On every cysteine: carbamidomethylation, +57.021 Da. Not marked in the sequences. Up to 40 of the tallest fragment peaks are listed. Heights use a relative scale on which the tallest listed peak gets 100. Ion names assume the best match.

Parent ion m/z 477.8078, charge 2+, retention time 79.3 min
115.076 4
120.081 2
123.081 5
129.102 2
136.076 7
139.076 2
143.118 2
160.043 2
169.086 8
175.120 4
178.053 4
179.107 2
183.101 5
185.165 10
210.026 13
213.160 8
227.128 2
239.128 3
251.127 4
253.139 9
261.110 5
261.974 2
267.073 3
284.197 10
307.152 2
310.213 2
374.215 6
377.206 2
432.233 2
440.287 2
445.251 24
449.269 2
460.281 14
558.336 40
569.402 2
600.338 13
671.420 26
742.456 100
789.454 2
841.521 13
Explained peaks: y1 175.120, y4 374.215, y5 445.251, y6 558.336, y7 671.420, y8 742.456, y9 841.521, b2 213.160, b3 284.197, a2 185.165
Putative peptide: IVALLAAAGR [confident]
PTMs: none; Elemental formula: C43H79N13O11; Monoisotopic mass: 953.6022 Da; Error: -1.2 ppm; Share of listed intensity explained: 65%; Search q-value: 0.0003; Taxon: Chlamydomonas reinhardtii; Order not fixed by the main ion series: A7-G9

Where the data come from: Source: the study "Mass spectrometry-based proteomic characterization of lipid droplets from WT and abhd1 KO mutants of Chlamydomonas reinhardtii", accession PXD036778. The sample comes from Chlamydomonas reinhardtii. Experimental condition: material: isolated lipid droplets; treatment: nitrogen starvation; genotype: abhd1-1 knockout. Cleaved with trypsin. Acquired on Q Exactive HF.